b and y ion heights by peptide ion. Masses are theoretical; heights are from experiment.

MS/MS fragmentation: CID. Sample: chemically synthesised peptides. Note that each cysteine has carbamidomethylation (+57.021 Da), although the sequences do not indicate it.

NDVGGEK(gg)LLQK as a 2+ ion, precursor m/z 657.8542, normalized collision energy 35
- 230.077: 14 "b2"
- 275.171: 12 "y2"
- 329.146: 31 "b3"
- 372.242: 4 "y5²⁺"
- 386.167: 4 "b4"
- 388.255: 21 "y3"
- 443.188: 2 "b5"
- 464.230: 3 "b8²⁺"
- 465.274: 5 "y7²⁺"
- 493.785: 17 "y8²⁺"
- 501.340: 21 "y4"
- 520.772: 2 "b9²⁺"
- 543.319: 96 "y9²⁺"
- 572.231: 13 "b6"
- 584.801: 4 "b10²⁺"
- 600.833: 46 "y10²⁺"
- 743.477: 23 "y5"
- 814.369: 10 "b7"
- 872.520: 8 "y6"
- 927.453: 16 "b8"
- 929.541: 23 "y7"
- 986.563: 100 "y8"
- 1040.537: 24 "b9"
- 1085.631: 11 "y9"
- 1168.596: 23 "b10"

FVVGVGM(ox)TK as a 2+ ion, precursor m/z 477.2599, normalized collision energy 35
- 247.144: 46 "b2"
- 248.160: 7 "y2"
- 304.657: 1 "y6²⁺"
- 346.213: 13 "b3"
- 354.191: 17 "y7²⁺"
- 395.196: 2 "y3"
- 403.234: 9 "b4"
- 452.217: 32 "y4"
- 502.302: 16 "b5"
- 551.286: 8 "y5"
- 559.324: 2 "b6"
- 608.307: 45 "y6"
- 706.359: 2 "b7"
- 707.376: 100 "y7"
- 806.444: 2 "y8"
- 807.407: 2 "b8"

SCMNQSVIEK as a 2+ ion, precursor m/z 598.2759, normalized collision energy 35
- 248.070: 31 "b2"
- 276.155: 15 "y2"
- 288.174: 6 "y5²⁺"
- 379.110: 9 "b3"
- 389.239: 40 "y3"
- 474.745: 5 "y8²⁺"
- 488.308: 15 "y4"
- 493.153: 9 "b4"
- 554.760: 21 "y9²⁺"
- 575.340: 44 "y5"
- 621.212: 10 "b5"
- 703.398: 18 "y6"
- 708.244: 6 "b6"
- 807.312: 10 "b7"
- 817.441: 61 "y7"
- 920.396: 16 "b8"
- 948.482: 100 "y8"
- 1049.439: 20 "b9"

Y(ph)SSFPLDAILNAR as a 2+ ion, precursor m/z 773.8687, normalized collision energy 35
- 246.156: 3 "y2"
- 329.206: 1 "y6²⁺"
- 331.069: 19 "b2"
- 360.199: 13 "y3"
- 386.719: 3 "y7²⁺"
- 418.101: 13 "b3"
- 443.261: 2 "y8²⁺"
- 473.283: 31 "y4"
- 491.788: 8 "y9²⁺"
- 565.169: 20 "b4"
- 586.367: 15 "y5"
- 608.838: 10 "y11²⁺"
- 652.354: 4 "y12²⁺"
- 657.404: 16 "y6"
- 662.222: 4 "b5"
- 885.515: 8 "y8"
- 890.333: 7 "b7"
- 961.370: 8 "b8"
- 982.568: 100 "y9"
- 1074.454: 14 "b9"
- 1129.636: 5 "y10"
- 1187.538: 9 "b10"
- 1216.668: 4 "y11"
- 1301.581: 4 "b11"
- 1303.700: 4 "y12"
- 1372.618: 3 "b12"

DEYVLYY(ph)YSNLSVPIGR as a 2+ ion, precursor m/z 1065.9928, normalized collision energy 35
- 408.140: 2 "b3"
- 442.277: 100 "y4"
- 507.209: 2 "b4"
- 541.346: 13 "y5"
- 620.293: 3 "b5"
- 628.378: 26 "y6"
- 741.462: 11 "y7"
- 783.356: 3 "b6"
- 855.505: 8 "y8"
- 942.537: 7 "y9"
- 943.958: 3 "y15²⁺"
- 1008.479: 1 "y16²⁺"
- 1026.386: 8 "b7"
- 1105.600: 10 "y10"
- 1189.449: 6 "b8"
- 1276.481: 4 "b9"
- 1348.630: 9 "y11"
- 1390.524: 4 "b10"
- 1503.608: 28 "b11"
- 1511.693: 8 "y12"
- 1590.640: 7 "b12"
- 1624.777: 4 "y13"
- 1689.708: 31 "b13"
- 1899.845: 4 "b15"

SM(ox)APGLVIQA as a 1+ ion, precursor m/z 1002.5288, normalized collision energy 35
- 543.350: 1 "y5"
- 573.270: 13 "b6"
- 672.339: 57 "b7"
- 697.424: 100 "y7"
- 768.461: 40 "y8"
- 785.423: 77 "b8"
- 913.481: 57 "b9"

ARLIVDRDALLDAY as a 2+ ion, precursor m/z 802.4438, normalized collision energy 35
- 470.272: 14 "b8²⁺"
- 505.791: 1 "b9²⁺"
- 553.382: 3 "b5"
- 562.333: 3 "b10²⁺"
- 618.875: 6 "b11²⁺"
- 665.350: 2 "y6"
- 668.409: 21 "b6"
- 676.388: 100 "b12²⁺"
- 711.907: 4 "b13²⁺"
- 766.925: 11 "y13²⁺"
- 780.377: 6 "y7"
- 936.479: 16 "y8"
- 939.537: 3 "b8"
- 1051.505: 2 "y9"
- 1376.742: 2 "y12"